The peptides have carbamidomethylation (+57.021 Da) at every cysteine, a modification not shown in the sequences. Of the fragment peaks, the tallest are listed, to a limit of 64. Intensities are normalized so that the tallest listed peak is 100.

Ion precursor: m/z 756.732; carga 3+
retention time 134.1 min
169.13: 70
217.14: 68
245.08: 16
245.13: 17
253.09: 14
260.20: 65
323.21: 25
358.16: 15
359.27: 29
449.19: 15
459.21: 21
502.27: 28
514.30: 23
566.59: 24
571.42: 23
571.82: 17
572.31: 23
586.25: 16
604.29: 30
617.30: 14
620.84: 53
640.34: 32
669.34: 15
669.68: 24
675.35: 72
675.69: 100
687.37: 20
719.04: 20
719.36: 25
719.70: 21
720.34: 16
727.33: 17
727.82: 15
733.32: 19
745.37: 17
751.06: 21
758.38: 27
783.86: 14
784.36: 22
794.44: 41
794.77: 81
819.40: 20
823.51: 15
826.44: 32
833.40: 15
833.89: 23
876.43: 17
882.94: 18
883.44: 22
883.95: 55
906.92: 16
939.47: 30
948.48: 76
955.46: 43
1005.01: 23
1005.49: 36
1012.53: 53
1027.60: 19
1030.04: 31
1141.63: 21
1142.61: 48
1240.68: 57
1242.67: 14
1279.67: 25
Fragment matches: 260.20 [y2+] | 359.27 [y3+] | 571.42 [y5+] | 823.51 [y7+] | 1027.60 [y9+] | 514.30 [y9++] | 1142.61 [y10+] | 571.82 [y10++] | 1279.67 [y11+] | 640.34 [y11++] | 826.44 [y15++] | 883.95 [y16++] | 948.48 [y17++] | 1012.53 [y18++] | 675.35 [y18+++] | 245.13 [b2+] | 502.27 [b4+] | 617.30 [b5+] | 876.43 [b8+] | 955.46 [b17++] | 1005.01 [b18++] | 939.47 [y17-H2O++] | 217.14 [a2+] | 751.06 [p-NH3+++] | 675.69 [y18+++ isotope]
Interpretation: LMKEDGTTLHDGFHDLVVLK (0.99)
Mods: none | Elemental formula: C101H162N26O31S | Calculated monoisotopic mass: 2267.1620 Da | Intensity explained: 49% | Cleavages seen: 12 of 19 | Source protein: Dedicator of cytokinesis protein 2 (DOCK2, Q92608) | Residues: 534-553 | Organism: Homo sapiens | Order not fixed by the main ion series: L1-M2, G6-T8, G12-F13, H14-D15, L16-V17, L19-K20

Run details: Sampled organism(s): Homo sapiens. Sample details: material: peripheral blood mononuclear cell nuclear extract; treatment: none (nuclear proteome); extract: nuclear extract, FASP digest; method: label-free, SAX fractionation; fraction: SAX pH 5. The proteins had been digested by trypsin. Fragmentation: HCD.